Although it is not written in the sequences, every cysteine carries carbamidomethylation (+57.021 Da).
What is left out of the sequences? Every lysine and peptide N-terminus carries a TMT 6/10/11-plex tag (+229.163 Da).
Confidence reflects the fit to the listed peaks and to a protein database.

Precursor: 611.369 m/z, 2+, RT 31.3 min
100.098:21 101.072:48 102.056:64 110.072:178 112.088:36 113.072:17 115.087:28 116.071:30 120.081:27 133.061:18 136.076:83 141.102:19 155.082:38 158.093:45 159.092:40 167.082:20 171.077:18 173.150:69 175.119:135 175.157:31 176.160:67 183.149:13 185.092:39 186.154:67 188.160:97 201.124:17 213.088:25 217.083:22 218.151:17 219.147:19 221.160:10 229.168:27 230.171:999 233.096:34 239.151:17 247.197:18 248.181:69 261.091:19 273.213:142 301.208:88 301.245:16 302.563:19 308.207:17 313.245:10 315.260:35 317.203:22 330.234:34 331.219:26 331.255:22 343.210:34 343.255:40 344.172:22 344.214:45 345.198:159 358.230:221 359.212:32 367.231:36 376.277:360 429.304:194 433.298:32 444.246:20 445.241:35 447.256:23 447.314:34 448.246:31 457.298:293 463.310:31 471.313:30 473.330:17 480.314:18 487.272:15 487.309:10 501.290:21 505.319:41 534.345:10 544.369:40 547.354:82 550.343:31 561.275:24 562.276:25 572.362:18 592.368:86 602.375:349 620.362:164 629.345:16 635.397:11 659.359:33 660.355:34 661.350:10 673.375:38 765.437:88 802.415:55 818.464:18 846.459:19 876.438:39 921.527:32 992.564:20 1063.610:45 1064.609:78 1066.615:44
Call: AGVYPEK
Probability correct: 0.99
Matched intensity: 53% | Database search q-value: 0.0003 | From protein: Dynamin-2 (Dnm2, P39054) | Protein positions: 623-629 | Protein's organism: Mus musculus | Observed mass: 1220.723 Da
Explained peaks:
230.171  intact tag
376.277  y1
602.375  y3
457.298  b3
358.230  b2
429.304  a3
620.362  b4
273.213  a1
301.208  b1
765.437  y4
592.368  a4
136.076  immonium Y
102.056  immonium E
505.319  y2
330.234  a2
921.527  y6
846.459  b6
818.464  a6
487.309  y2-H2O

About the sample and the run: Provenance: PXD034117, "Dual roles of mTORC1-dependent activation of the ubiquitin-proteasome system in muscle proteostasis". Origin (species): Mus musculus. Sample details: material: skeletal muscle. Protein cleavage by trypsin. Instrument = Q Exactive HF.